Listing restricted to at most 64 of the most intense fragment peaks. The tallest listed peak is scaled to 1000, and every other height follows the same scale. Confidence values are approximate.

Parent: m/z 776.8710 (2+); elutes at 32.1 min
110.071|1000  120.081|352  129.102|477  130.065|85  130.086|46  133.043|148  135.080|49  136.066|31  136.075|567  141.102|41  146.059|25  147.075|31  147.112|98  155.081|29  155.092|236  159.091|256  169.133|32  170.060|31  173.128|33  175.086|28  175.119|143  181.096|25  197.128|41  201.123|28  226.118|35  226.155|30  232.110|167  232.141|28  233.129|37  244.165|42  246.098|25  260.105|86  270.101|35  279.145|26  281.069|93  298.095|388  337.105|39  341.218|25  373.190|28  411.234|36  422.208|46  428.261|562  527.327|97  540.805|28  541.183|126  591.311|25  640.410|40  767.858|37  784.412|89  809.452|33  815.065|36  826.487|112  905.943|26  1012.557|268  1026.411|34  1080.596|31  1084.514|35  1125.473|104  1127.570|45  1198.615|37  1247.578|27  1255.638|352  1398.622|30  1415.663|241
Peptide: HC[Carbamidomethyl]GADGEWLVPVGR
Confidence in the match: 99%
Modified residues: carbamidomethylation on C2; Chemical formula: C67H101N21O20S; Backbone bonds with an ion: 11 of 13; Organism: Homo sapiens; Neutral mass: 1551.727 Da; Order not shown by the fragments: G6-E7, P11-V12
Peak annotations:
110.071	immonium H
428.261	y4
298.095	b2
1255.638	y12
1012.557	y9
159.091	immonium W
1415.663	y13
133.043	immonium C(cam)
175.119	y1
541.183	b5
826.487	y7
1125.473	b10
527.327	y5
1127.570	y10
197.128	internal VP
640.410	y6
337.105	b3-18
767.858	precursor-18(2+)
1198.615	y11
411.234	y4-17
270.101	a2
1026.411	b9
809.452	y7-17
169.133	internal VP-28
1398.622	y13-17
232.141	y2

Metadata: Sample origin: Homo sapiens. Sample conditions: material: urine; clinical group: healthy; extract: protein fraction (ultrafiltration retentate, digested); fraction: fraction 7-9; method: LC-MS/MS, Q Exactive. Fragmentation technique: HCD.